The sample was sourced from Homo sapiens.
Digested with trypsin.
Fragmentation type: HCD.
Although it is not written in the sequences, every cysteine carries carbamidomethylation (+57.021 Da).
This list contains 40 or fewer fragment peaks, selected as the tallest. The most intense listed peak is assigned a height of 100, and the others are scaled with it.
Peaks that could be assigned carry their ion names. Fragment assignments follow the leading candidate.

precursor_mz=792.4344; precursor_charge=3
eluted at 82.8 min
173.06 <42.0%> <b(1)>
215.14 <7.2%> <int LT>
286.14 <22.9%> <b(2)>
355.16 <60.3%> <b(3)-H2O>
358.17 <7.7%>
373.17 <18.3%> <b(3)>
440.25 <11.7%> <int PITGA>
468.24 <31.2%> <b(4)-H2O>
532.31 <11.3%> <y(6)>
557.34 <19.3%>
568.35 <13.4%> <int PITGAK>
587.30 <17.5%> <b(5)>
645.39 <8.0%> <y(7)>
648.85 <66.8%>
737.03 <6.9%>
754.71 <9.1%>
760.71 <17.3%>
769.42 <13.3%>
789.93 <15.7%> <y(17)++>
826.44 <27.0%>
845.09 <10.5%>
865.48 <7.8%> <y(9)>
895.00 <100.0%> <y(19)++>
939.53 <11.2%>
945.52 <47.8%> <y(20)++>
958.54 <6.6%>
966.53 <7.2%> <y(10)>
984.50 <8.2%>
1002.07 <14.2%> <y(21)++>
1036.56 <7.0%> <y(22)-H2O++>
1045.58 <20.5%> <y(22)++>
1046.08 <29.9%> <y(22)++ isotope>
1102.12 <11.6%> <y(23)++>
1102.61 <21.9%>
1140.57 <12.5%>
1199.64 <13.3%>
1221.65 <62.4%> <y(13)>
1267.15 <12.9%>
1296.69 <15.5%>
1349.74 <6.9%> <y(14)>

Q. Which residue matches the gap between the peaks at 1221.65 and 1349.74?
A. With a residue mass of 128.09, lysine (K) matches the gap of 128.09.

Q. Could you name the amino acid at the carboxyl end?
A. K, lysine.

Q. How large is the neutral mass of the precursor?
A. A neutral mass of 2374.281 Da follows from (m/z − 1.00728) × 3.

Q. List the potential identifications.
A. (carb)-ELSLTPITGAKPSATGYLGSVAAK (prob. 99%)

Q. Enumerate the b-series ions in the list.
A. b1, b2, b3 and b5.

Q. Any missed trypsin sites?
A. No site was missed.

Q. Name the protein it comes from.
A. Protein Wiz (WIZ, O95785), residues 1333 to 1356.

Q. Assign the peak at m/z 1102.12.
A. It is y(23)++ at m/z 1102.12: the last 23 residues (LSLTPITGAKPSATGYLGSVAAK), charge 2+.